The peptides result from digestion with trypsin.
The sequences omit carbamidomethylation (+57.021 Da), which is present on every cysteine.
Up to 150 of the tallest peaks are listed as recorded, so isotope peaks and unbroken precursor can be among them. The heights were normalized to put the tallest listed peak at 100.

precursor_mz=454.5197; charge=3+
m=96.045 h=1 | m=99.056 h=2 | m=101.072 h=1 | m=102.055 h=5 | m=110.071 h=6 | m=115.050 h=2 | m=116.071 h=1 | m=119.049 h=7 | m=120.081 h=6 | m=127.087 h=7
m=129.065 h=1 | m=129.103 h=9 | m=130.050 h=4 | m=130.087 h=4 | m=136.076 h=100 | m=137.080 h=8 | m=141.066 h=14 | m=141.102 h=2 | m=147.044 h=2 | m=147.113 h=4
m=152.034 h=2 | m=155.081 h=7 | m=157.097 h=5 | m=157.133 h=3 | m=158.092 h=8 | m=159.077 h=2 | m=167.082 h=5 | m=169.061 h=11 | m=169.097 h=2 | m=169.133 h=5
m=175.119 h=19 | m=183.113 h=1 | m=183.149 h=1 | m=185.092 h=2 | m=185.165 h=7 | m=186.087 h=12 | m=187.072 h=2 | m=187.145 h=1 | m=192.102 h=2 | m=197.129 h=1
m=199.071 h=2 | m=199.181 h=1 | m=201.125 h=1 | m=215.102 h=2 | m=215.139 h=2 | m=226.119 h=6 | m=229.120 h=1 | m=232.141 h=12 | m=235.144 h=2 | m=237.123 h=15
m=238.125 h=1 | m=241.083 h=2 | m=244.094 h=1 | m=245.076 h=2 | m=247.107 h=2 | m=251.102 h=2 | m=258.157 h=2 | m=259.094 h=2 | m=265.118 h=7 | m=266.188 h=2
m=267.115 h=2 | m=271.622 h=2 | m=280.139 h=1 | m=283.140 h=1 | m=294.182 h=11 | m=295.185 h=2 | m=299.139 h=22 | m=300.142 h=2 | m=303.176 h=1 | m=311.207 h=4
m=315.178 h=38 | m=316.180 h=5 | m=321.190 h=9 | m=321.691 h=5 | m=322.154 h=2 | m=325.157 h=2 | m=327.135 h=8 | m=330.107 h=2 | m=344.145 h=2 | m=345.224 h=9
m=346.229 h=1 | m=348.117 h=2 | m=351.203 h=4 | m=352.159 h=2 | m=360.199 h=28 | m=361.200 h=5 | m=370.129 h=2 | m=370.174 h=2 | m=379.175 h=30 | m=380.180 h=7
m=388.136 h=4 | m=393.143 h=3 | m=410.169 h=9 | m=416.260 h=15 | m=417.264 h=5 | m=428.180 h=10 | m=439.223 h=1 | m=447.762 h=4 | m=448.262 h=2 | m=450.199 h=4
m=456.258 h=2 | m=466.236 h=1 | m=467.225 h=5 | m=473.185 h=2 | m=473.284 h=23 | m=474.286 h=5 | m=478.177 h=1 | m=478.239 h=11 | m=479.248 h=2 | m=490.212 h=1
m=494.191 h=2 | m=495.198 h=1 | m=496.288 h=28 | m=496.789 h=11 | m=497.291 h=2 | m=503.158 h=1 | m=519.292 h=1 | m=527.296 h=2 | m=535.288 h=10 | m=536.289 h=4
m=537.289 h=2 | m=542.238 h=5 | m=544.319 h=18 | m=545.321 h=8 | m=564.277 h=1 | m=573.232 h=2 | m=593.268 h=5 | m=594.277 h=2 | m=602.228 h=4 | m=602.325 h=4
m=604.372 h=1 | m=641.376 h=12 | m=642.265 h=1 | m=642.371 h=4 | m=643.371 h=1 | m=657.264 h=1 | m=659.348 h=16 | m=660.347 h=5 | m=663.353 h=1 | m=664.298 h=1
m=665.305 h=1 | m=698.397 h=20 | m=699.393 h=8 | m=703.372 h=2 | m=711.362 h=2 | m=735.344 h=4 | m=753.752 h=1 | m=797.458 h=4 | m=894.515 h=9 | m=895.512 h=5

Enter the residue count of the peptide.
It has 10 residues.

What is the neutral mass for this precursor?
1360.537 Da, i.e. (m/z − 1.00728) × 3.

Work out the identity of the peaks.
y1	175.119
y2	322.154
y3	379.175
y4	542.238
y4++	271.622
y5	657.264
b2	327.135
b3	428.180
y1-NH3	158.092
y2-CH4SO	258.157
y3-CH4SO	315.178
y4-CH4SO	478.239
y5-CH4SO	593.268
b3-H2O	410.169
b4-H2O	573.232
a2	299.139
int. YND	393.143
int. TYND	494.191
immonium Y	136.076
immonium Y iso1	137.080
a2 iso1	300.142
y3-CH4SO iso1	316.180
y3 iso1	380.180
int. TYND iso1	495.198
y5-CH4SO iso1	594.277

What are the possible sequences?
1) YYTYNDYGM[+15.9949]R, probability 99%
Another precursor seems to contribute: ANPSPPVGPALGQR/3 at m/z 454.25, with b2 186.087, b3 283.140, y2 303.176, y3 360.199, b4 370.174, b5 467.225, y4 473.284, y5 544.319, b6 564.277, y6 641.376, y7 698.397, y8 797.458, y9 894.515